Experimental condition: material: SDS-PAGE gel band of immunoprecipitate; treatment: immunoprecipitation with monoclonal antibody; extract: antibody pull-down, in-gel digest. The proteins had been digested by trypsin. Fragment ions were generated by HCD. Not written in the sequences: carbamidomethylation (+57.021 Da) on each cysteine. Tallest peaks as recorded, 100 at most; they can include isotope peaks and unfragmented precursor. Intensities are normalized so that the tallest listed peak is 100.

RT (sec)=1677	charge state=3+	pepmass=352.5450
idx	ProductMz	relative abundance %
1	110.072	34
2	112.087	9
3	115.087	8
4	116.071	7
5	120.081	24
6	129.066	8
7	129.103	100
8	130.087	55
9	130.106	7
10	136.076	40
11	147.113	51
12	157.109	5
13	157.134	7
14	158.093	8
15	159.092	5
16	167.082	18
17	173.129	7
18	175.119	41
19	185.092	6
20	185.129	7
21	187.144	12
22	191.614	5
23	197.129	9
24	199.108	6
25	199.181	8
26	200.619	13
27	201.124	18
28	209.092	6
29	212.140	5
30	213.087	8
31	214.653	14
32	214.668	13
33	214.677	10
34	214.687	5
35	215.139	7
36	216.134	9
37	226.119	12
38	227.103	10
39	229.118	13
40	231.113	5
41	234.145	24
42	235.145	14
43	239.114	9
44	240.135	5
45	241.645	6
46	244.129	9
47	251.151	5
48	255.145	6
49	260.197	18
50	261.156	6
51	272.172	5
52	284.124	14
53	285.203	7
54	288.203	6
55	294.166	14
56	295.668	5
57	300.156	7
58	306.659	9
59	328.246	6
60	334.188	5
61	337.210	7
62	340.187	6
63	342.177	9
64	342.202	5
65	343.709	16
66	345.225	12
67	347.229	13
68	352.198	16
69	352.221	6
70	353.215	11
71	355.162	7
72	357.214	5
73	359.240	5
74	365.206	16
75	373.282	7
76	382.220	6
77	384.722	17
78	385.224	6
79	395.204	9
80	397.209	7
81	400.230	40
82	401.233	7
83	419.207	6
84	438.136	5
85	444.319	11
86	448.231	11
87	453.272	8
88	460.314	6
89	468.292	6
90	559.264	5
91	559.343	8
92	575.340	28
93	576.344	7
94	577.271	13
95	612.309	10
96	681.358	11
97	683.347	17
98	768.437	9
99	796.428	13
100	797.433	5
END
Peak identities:
mz,ion
147.113,y1
260.197,y2
373.282,y3
187.144,y3 2+
444.319,y4
559.343,y5
285.203,b2
400.230,b3
200.619,b3 2+
612.309,b5
306.659,b5 2+
683.347,b6
342.177,b6 2+
796.428,b7
129.103,y1-H2O
130.087,y1-NH3
382.220,b3-H2O
191.614,b3-H2O 2+
768.437,a7
284.124,internal-PDA
300.156,internal-DAL
397.209,internal-PDAL
112.087,Imm-R-NH3
130.106,y1-H2O iso1
401.233,b3 iso1
797.433,b7 iso1
Possible sequences:
- RKDPDALLK, 99%
Mods: none
Formula: C46H82N14O14
Precursor error: -0.3 ppm
Intensity explained: 37%
Bonds covered: 7 of 8
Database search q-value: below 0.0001
Species: Homo sapiens
Observed mass: 1054.613 Da